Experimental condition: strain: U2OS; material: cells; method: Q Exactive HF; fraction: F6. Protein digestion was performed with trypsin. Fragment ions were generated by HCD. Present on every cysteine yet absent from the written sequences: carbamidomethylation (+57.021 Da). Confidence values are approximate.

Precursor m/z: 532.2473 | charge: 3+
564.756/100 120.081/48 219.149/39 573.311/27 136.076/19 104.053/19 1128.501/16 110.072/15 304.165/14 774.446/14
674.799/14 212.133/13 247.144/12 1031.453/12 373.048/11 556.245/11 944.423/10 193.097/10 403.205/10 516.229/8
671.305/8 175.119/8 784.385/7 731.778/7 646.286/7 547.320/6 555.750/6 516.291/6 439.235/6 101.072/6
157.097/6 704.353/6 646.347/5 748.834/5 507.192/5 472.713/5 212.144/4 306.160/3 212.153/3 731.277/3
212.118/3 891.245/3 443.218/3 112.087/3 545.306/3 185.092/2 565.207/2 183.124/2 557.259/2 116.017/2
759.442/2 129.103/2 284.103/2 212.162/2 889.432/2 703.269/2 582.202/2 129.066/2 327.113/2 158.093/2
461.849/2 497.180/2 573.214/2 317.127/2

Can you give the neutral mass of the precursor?
M = (m/z − 1.00728) × 3 = 1593.720 Da.

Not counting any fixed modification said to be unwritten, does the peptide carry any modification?
No, none.

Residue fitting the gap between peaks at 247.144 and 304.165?
Observed difference: 57.021. Matching residue: glycine (G). Residue mass: 57.021.

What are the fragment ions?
[(104.053, "imm M"), (110.072, "imm H"), (112.087, "imm R-NH3"), (120.081, "imm F"), (136.076, "imm Y"), (157.097, "internal-PS-CO"), (158.093, "y(1)-NH3"), (175.119, "y(1)"), (185.092, "internal-PS"), (219.149, "a(2)"), (247.144, "b(2)"), (304.165, "b(3)"), (306.160, "y(2)"), (443.218, "y(3)"), (472.713, "y(7)++"), (516.229, "y(8)++"), (555.750, "y(9)-H2O++"), (556.245, "y(9)-NH3++"), (557.259, "y(4)"), (564.756, "y(9)++"), (646.286, "y(10)++"), (671.305, "y(5)"), (674.799, "y(11)++"), (784.385, "y(6)"), (944.423, "y(7)"), (1031.453, "y(8)"), (1128.501, "y(9)")]

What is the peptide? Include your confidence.
VFGYPSCLNNHMR - 99%

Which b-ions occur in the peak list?
b2 and b3.

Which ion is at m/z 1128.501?
The m/z 1128.501 peak is y(9), meaning the last 9 residues (PSCLNNHMR), charge 1+.